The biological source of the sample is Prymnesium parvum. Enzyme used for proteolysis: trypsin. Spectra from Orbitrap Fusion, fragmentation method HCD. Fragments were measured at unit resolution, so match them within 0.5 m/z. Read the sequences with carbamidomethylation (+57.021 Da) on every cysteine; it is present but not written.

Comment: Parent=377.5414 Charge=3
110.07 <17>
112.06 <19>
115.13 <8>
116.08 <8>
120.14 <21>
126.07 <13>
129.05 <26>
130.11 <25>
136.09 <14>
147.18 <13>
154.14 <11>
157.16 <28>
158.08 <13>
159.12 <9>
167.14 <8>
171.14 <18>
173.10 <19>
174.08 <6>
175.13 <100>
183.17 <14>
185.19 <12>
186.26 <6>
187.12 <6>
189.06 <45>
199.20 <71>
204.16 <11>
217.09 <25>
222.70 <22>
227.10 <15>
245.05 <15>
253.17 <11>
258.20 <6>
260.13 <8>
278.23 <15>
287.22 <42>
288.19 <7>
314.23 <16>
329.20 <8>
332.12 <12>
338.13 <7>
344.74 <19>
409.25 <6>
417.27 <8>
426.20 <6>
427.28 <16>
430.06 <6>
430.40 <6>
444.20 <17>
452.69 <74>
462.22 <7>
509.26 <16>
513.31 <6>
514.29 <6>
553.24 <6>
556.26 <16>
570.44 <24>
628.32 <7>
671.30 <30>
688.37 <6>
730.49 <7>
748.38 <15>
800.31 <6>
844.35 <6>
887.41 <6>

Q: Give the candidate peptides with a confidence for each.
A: LISEDEIRR
Certainty: very strong
Next best: none in contention

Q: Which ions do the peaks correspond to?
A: 175.13 y1; 199.20 a2; 227.10 b2; 287.22 y4 2+; 314.23 b3; 409.25 y6 2+; 427.28 y3-NH3; 444.20 y3; 452.69 y7 2+; 509.26 y8 2+; 688.37 y5; 800.31 b7; 887.41 y7-NH3

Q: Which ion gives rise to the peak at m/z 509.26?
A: Identity of m/z 509.26: y8 2+ - the last 8 residues (ISEDEIRR), charge 2+.

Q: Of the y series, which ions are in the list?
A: y1, y3, y4, y5, y6, y7 and y8.

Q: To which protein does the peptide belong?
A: Uncharacterized protein (AB1Y20_015113, A0AB34JXK4), residues 277 to 285.

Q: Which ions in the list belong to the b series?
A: b2, b3 and b7.